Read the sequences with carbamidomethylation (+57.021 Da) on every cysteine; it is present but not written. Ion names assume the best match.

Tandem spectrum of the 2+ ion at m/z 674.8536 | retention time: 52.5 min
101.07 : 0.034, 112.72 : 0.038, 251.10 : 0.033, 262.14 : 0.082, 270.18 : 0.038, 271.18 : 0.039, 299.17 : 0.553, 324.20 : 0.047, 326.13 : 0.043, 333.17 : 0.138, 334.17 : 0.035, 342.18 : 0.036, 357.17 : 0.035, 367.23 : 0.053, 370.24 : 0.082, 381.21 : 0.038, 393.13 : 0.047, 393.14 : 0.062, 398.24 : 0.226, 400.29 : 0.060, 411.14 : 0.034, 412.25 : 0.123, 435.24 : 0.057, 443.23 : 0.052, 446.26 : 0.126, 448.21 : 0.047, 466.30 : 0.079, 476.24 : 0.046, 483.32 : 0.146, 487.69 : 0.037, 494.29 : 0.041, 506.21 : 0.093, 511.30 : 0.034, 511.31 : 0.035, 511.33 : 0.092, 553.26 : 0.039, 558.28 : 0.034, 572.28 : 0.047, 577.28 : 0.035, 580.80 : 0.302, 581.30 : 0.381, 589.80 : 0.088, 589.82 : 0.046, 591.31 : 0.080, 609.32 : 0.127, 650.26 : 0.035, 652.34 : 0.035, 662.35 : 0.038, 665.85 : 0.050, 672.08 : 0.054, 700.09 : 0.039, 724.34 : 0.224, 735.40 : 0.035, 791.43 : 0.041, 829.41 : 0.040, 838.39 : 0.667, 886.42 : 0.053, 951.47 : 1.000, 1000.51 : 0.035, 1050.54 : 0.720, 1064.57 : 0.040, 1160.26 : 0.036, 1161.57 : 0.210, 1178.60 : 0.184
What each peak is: 262.14 -> y2 +DK; 333.17 -> y3 +A; 446.26 -> y4 +L; 609.32 -> y5 +Y; 724.34 -> y6 +D; 838.39 -> y7 +N; 951.47 -> y8 +L; 476.24 -> y8++; 1050.54 -> y9 +V; 1178.60 -> y10 +Q; 589.80 -> y10++; 299.17 -> b3 +GLQ; 398.24 -> b4 +V; 511.33 -> b5 +L; 591.31 -> y5-H2O; 1161.57 -> y10-NH3; 580.80 -> y10-H2O++; 581.30 -> y10-NH3++; 381.21 -> b4-NH3; 494.29 -> b5-NH3; 886.42 -> b8-NH3; 271.18 -> a3; 483.32 -> a5; 665.85 -> precursor-H2O++; 393.14 -> int(NDY)
Proposed peptide: GLQVLNDYLADK (99%)
Modifications: none
Elemental formula: C60H97N15O20
Monoisotopic mass: 1347.7034 Da
Precursor mass error: -8.0 ppm
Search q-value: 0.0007
Protein's organism: Homo sapiens
Order not fixed by the main ion series: G1-L2, D11-K12

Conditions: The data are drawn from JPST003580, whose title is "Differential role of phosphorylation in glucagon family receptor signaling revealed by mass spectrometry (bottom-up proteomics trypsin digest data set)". Biological source: Homo sapiens. Sample details: strain: FreeStyle 293-F; material: cells; treatment: GIP (1-42); dose: 1 µM; time: 10 min. enzyme=trypsin.